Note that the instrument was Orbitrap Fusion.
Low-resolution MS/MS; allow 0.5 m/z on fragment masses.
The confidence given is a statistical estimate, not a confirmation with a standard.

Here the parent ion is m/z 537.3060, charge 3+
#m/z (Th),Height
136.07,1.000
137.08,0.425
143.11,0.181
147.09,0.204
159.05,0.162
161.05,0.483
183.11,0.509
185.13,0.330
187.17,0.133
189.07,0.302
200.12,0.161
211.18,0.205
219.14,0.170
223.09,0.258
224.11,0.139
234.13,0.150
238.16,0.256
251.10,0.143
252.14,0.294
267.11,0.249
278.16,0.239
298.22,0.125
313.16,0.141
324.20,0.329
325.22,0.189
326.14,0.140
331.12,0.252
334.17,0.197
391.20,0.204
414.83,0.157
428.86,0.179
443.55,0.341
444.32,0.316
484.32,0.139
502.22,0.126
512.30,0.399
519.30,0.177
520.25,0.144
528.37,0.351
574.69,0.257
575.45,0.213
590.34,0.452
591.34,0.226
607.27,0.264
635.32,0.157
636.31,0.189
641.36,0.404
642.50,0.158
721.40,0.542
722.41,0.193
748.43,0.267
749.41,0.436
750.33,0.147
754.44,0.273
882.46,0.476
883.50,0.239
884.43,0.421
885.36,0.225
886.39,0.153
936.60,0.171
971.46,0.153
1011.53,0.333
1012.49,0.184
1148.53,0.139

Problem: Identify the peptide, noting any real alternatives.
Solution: PLDK[+8.0142]HEGALETLLR[+10.0083] 0.99

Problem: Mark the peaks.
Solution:
| m/z | ion |
|---|---|
| 183.11 | a2 |
| 185.13 | y1 |
| 211.18 | b2 |
| 298.22 | y2 |
| 324.20 | b9+++ |
| 428.86 | b8++ |
| 512.30 | y4 |
| 574.69 | y10++ |
| 641.36 | y5 |
| 642.50 | y5 isotope |
| 754.44 | y6 |
| 882.46 | y8 |
| 883.50 | y8 isotope |
| 1011.53 | y9 |
| 1012.49 | y9 isotope |
| 1148.53 | y10 |

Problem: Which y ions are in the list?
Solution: y1, y2, y4, y5, y6, y8, y9 and y10.

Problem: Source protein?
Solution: Programmed cell death 6-interacting protein (PDCD6IP, Q8WUM4), residues 57 to 70.